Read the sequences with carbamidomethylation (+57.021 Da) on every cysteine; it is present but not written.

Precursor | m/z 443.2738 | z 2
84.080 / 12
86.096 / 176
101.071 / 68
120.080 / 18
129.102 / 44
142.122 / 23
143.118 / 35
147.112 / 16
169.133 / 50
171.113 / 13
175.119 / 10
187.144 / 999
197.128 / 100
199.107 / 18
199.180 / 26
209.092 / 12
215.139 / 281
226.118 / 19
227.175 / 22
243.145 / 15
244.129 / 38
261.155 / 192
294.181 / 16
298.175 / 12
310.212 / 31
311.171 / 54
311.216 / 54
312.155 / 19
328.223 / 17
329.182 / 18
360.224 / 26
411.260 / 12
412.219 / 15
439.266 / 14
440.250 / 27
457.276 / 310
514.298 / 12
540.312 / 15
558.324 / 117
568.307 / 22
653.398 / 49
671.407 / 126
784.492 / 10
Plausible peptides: {"TLLTPVNK": "99%"}
Mods: none | Matched intensity: 88% | Bond coverage: 7 of 7 | Observed mass: 884.533 Da | Peptide ends: one end was not made by the enzyme | Order not fixed by the main ion series: none
Matched peaks:
y1 +K: 147.112
y2 +N: 261.155
y3 +V: 360.224
y4 +P: 457.276
y5 +T: 558.324
y6 +L: 671.407
y7 +L: 784.492
b2 +TL: 215.139
b3 +L: 328.223
y1-H2O: 129.102
y2-H2O: 243.145
y2-NH3: 244.129
y4-H2O: 439.266
y4-NH3: 440.250
y5-H2O: 540.312
y6-H2O: 653.398
b2-H2O: 197.128
b3-H2O: 310.212
b4-H2O: 411.260
a2: 187.144
int TP-CO: 171.113
int TP: 199.107
int LL-CO: 199.180
int LL: 227.175
int TPV: 298.175
int PVN: 311.171
int TPVN: 412.219
immonium K-NH3: 84.080
immonium L/I: 86.096

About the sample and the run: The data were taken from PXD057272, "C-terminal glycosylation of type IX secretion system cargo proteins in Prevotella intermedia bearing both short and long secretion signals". Derived from Prevotella intermedia ATCC 25611 = DSM 20706. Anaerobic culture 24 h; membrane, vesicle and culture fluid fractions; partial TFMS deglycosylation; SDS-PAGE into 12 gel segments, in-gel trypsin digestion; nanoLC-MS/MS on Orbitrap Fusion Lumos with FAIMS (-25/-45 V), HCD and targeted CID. Recorded for this sample: strain: ATCC 25611; medium: brain-heart infusion and tryptic soy broth with hemin, vitamin K and cysteine; time: 24 h growth. Protease: trypsin. Spectra were acquired on Orbitrap Fusion Lumos.